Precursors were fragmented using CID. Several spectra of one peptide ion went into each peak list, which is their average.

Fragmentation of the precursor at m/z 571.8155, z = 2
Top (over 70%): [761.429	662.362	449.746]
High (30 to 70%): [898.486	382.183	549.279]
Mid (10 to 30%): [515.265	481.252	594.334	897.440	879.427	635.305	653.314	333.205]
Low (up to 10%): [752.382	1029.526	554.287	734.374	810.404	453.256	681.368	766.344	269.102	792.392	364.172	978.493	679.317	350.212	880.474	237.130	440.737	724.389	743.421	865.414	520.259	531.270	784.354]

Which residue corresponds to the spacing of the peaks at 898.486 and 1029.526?
Gap: 131.040 | Match: methionine (M) | Residue mass: 131.040

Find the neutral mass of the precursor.
1141.616 Da, where the mass equals 2 times (m/z − 1.00728).

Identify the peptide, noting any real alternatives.
LMHVISESVK
Conf.: 0.99
Runners-up: none found

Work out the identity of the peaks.
333.21: y3, 549.28: y5, 662.36: y6, 761.43: y7, 898.49: y8, 449.75: y8^2, 1029.53: y9, 515.27: y9^2, 382.18: b3, 481.25: b4, 594.33: b5, 681.37: b6, 810.40: b7, 897.44: b8, 531.27: y5-H2O, 743.42: y7-H2O, 880.47: y8-H2O, 440.74: y8-H2O^2, 364.17: b3-H2O, 792.39: b7-H2O, 879.43: b8-H2O, 978.49: b9-H2O, 453.26: a4, 237.13: int. HV, 269.10: int. MH, 350.21: int. HVI

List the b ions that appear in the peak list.
b3, b4, b5, b6, b7 and b8.